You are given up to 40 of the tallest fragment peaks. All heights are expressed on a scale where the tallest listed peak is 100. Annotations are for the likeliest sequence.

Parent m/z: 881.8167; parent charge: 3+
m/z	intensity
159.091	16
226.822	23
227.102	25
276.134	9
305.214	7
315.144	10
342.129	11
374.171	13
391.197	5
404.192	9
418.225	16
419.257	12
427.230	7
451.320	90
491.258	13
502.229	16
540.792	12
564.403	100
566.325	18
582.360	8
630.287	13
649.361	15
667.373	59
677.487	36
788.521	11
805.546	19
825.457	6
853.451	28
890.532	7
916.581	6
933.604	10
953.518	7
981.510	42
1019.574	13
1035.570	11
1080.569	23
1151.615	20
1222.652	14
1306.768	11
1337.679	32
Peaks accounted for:
451.320  y1
564.403  y2
677.487  y3
805.546  y4
933.604  y5
1306.768  y8
419.257  b1
566.325  b2
667.373  b3
853.451  b4
981.510  b5
1080.569  b6
1151.615  b7
1222.652  b8
1337.679  b9
788.521  y4-NH3
916.581  y5-NH3
649.361  b3-H2O
825.457  a4
953.518  a5
227.102  PE internal
276.134  FQ internal
315.144  WQ internal
342.129  DPE internal
374.171  PEF internal
404.192  FQQ internal
502.229  PEFQ internal
630.287  PEFQQ internal
159.091  W immonium
305.214  intact tag
Peptide matches:
* [+304.2071]-NFTWQVAADPEFQQIIK[+304.2071] (99%)
Modified residues: a TMTpro tag on the N-terminus and a TMTpro tag on K17
Monoisotopic mass: 2642.4354 Da
Backbone bonds with an ion: 14 of 16
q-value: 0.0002
Protein: FecR protein domain-containing protein (Bd2405, Q6MKI5)
Stretches of unproven order: P10-F12

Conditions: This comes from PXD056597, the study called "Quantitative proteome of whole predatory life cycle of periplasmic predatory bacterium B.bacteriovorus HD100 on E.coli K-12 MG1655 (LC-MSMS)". The sample under study is from Bdellovibrio bacteriovorus HD100. Digestion was done with trypsin. Acquisition instrument: Orbitrap Fusion Lumos.